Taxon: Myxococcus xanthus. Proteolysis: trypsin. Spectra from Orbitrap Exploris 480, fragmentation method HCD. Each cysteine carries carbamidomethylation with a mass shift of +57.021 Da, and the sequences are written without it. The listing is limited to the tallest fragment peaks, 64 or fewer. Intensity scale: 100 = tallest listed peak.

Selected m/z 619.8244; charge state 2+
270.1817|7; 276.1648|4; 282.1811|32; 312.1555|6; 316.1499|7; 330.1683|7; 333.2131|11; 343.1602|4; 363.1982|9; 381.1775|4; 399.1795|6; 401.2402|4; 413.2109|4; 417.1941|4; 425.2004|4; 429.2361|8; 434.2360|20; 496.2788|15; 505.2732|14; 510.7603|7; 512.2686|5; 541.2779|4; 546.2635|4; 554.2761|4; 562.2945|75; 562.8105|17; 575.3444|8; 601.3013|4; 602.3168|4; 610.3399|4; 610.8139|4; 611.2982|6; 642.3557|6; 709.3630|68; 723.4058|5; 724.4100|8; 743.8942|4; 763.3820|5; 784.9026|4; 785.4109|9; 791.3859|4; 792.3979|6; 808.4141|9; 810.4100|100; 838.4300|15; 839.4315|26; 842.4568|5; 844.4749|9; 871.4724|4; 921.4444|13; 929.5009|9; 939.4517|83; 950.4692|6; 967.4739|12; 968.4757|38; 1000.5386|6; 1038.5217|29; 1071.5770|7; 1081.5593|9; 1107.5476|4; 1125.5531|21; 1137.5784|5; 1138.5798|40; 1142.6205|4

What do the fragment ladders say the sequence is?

Neutral mass 1237.634 Da (precursor m/z 619.8244, 2+).

y series, read from the C-terminus, starting from water plus a proton (19.018):
y2 276.1648: +257.1470 = possibly E + K, or R + T
y3 363.1982: +87.0334 = S
y4 434.2360: +71.0378 = A
y5 505.2732: +71.0372 = A
y6 562.2945: +57.0213 = G
y7 709.3630: +147.0685 = F
y8 810.4100: +101.0470 = T
y9 939.4517: +129.0417 = E
y10 1038.5217: +99.0700 = V
y11 1125.5531: +87.0314 = S
Taking the last y ion from MH+ leaves 113.09 = L/I

What the steps support is LSVETFGAAS<gap 257.1470>; they leave the rest open. L = Leu or Ile.

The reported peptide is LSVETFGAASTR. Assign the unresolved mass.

TR weighs 257.149, for the gap of 257.1470.
Its calculated mass is 1237.630 Da, and the precursor gives 1237.634.

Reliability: very high, 99%
Peak assignments: 276.16 -> y(2), 282.18 -> b(3)-H2O, 312.16 -> int VET-H2O, 316.15 -> int SVE, 330.17 -> int VET, 363.20 -> y(3), 401.24 -> a(4), 429.24 -> b(4), 434.24 -> y(4), 505.27 -> y(5), 510.76 -> y(10)-H2O(2+), 512.27 -> b(5)-H2O, 554.28 -> y(11)-H2O(2+), 562.29 -> y(6), 610.81 -> precursor-H2O(2+), 709.36 -> y(7), 792.40 -> y(8)-H2O, 810.41 -> y(8), 921.44 -> y(9)-H2O, 939.45 -> y(9), 1038.52 -> y(10), 1107.55 -> y(11)-H2O, 1125.55 -> y(11)